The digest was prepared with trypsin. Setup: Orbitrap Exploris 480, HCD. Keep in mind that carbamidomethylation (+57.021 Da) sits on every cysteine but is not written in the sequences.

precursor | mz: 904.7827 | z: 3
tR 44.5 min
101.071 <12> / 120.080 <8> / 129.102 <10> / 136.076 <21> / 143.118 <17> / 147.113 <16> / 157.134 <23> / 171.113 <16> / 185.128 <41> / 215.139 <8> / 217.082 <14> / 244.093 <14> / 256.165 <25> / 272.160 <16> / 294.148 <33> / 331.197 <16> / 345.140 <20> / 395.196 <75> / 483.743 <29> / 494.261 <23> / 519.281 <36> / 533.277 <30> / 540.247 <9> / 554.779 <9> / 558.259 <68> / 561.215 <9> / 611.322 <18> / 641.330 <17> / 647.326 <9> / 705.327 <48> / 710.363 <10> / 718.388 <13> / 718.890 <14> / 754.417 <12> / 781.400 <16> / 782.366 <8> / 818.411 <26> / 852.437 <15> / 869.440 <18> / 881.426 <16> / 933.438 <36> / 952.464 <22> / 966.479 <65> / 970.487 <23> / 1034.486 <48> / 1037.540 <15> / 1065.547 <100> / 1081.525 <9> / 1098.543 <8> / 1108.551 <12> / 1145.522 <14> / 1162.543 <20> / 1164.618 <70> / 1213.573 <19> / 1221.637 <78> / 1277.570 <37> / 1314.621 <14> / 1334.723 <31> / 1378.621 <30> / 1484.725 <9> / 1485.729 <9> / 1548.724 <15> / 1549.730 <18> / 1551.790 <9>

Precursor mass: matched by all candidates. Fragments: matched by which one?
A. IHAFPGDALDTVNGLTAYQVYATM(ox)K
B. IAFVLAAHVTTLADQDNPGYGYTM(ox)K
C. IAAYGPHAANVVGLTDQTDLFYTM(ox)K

Answer C: IAAYGPHAANVVGLTDQTDLFYTM(ox)K. Matched fragment ions of the b and y series: 4 for A, 5 for B and 26 for C.

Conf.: 99%
Interpreted peaks: immonium Q at 101.071, immonium F at 120.080, y1-18 at 129.102, immonium Y at 136.076, int(GL-28) at 143.118, y1 at 147.113, a2 at 157.134, int(GL) at 171.113, b2 at 185.128, int(LT) at 215.139, int(TD) at 217.082, int(DQ) at 244.093, b3 at 256.165, int(GLT) at 272.160, y2 at 294.148, y3-64 at 331.197, int(TDQ) at 345.140, y3 at 395.196, b10^2 at 483.743, y4-64 at 494.261, b11^2 at 533.277, y4-18 at 540.247, y4 at 558.259, b13^2 at 611.322, y5-64 at 641.330, y5 at 705.327, b7 at 710.363, b15^2 at 718.388, b15^2 13C at 718.890, y6-64 at 754.417, b8 at 781.400, y6 at 818.411, b9 at 852.437, y7-64 at 869.440, y7 at 933.438, b10 at 966.479, y8-64 at 970.487, y8 at 1034.486, b11 at 1065.547, y9-64 at 1098.543, y9-17 at 1145.522, y9 at 1162.543, b12 at 1164.618, y10-64 at 1213.573, b13 at 1221.637, y10 at 1277.570, y11-64 at 1314.621, b14 at 1334.723, y11 at 1378.621, y13-64 at 1484.725, y13-64 13C at 1485.729, y13 at 1548.724, y13 13C at 1549.730